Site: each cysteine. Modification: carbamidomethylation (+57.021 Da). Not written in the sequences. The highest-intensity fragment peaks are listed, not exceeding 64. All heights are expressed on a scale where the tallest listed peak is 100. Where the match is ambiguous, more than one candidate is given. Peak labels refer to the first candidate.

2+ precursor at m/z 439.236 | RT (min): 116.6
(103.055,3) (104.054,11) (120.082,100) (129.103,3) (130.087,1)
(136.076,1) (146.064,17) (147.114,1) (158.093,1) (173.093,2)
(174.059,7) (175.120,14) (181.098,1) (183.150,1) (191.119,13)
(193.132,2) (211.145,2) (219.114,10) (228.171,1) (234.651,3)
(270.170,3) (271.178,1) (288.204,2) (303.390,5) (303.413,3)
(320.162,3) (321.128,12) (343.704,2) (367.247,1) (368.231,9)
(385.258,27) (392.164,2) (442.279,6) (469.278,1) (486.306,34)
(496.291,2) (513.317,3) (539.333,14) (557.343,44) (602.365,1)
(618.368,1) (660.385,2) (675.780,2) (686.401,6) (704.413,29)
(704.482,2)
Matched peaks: 104.054 = imm(M) | 120.082 = imm(F) | 146.064 = a1 | 158.093 = y1-NH3 | 173.093 = internal AT | 174.059 = b1 | 175.120 = y1 | 183.150 = internal PL-CO | 191.119 = internal FA-CO | 211.145 = internal PL | 219.114 = internal FA | 234.651 = y4-H2O++ | 270.170 = y5-H2O++ | 271.178 = y2-NH3 | 288.204 = y2 | 320.162 = internal FAT | 321.128 = b2 | 343.704 = y6-H2O++ | 367.247 = y3-H2O | 368.231 = y3-NH3 | 385.258 = y3 | 392.164 = b3 | 469.278 = y4-NH3 | 486.306 = y4 | 539.333 = y5-H2O | 557.343 = y5 | 686.401 = y6-H2O | 704.413 = y6
Candidate peptides:
1) [+42.0106]-MFATPLR, near certain, 99%
Modified residues: acetylation on the N-terminus
Intensity explained: 90%
Bonds covered: 6 of 6
Measured neutral mass: 876.457 Da

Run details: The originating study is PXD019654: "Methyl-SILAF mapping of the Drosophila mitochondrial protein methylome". This sample is of Drosophila melanogaster origin. Peptides were generated by digestion with trypsin. Fragmentation was done with HCD.